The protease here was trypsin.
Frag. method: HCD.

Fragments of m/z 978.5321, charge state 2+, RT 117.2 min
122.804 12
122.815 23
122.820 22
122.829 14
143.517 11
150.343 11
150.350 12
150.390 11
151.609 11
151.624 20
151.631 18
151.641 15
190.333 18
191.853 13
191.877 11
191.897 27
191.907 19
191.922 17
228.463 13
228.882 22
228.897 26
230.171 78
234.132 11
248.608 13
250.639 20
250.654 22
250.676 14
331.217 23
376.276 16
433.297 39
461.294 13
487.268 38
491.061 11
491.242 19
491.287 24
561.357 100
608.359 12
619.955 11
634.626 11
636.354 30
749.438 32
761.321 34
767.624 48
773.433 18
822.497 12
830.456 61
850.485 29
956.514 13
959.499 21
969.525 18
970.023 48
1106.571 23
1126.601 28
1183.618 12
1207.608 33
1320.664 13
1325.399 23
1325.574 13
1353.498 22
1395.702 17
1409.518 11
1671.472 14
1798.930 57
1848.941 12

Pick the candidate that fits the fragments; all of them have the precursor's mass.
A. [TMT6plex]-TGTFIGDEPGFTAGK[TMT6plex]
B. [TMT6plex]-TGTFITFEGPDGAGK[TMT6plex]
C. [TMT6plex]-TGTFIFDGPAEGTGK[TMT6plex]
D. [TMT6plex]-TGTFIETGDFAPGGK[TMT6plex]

Choice B, [TMT6plex]-TGTFITFEGPDGAGK[TMT6plex]. Matched b and y ion counts: 6 for A, 15 for B, 6 for C and 6 for D.

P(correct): 99%
Annotation:
230.17,intact tag
331.22,b1
376.28,y1
433.30,y2
461.29,a3
561.36,y4
608.36,a4
636.35,b4
749.44,b5
773.43,y6
822.50,a6
830.46,y7
850.49,b6
959.50,y8
969.53,parent-H2O²⁺
970.02,parent-NH3²⁺
1106.57,y9
1126.60,b8
1183.62,b9
1207.61,y10
1395.70,b11